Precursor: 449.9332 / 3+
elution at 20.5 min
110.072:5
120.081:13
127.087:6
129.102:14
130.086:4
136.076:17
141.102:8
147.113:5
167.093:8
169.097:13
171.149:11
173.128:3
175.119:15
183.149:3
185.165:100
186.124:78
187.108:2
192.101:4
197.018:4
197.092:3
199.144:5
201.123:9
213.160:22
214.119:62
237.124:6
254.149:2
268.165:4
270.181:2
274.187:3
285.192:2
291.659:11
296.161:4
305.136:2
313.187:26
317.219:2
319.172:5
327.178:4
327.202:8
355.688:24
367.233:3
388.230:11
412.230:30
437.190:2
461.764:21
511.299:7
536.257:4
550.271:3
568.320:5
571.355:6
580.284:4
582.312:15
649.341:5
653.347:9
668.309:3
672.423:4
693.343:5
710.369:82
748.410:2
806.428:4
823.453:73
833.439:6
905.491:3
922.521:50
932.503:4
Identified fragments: 175.12 [y1 +R], 274.19 [y2 +V], 388.23 [y3 +N], 582.31 [y4 +H[Carbamidomethyl]], 291.66 [y4^2+], 653.35 [y5 +A], 327.18 [y5^2+], 710.37 [y6 +G], 355.69 [y6^2+], 823.45 [y7 +L], 412.23 [y7^2+], 922.52 [y8 +V], 461.76 [y8^2+], 511.30 [y9^2+ +V], 568.32 [y10^2+ +N], 213.16 [b2 +LV], 327.20 [b3 +N], 693.34 [y6-NH3], 806.43 [y7-NH3], 905.49 [y8-NH3], 185.17 [a2], 171.15 [internal VV-CO], 186.12 [internal VN-CO], 199.14 [internal VV], 214.12 [internal VN], 270.18 [internal VLG], 313.19 [internal VNV], 437.19 [internal GAH[Carbamidomethyl]N], 110.07 [immonium H]
Proposed peptide: LVNVVLGAH[Carbamidomethyl]NVR
Confidence in the match: 90%
Competing matches: none
Mods: carbamidomethylation on H9
Formula: C59H102N20O16
Precursor mass error: -0.4 ppm
Intensity explained: 79%
Cleavages seen: 10 of 11
Neutral mass: 1346.778 Da

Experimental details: The sample comes from Homo sapiens. Sample details: material: sputum. The proteins were cleaved with trypsin. The spectra were recorded on Q Exactive HF.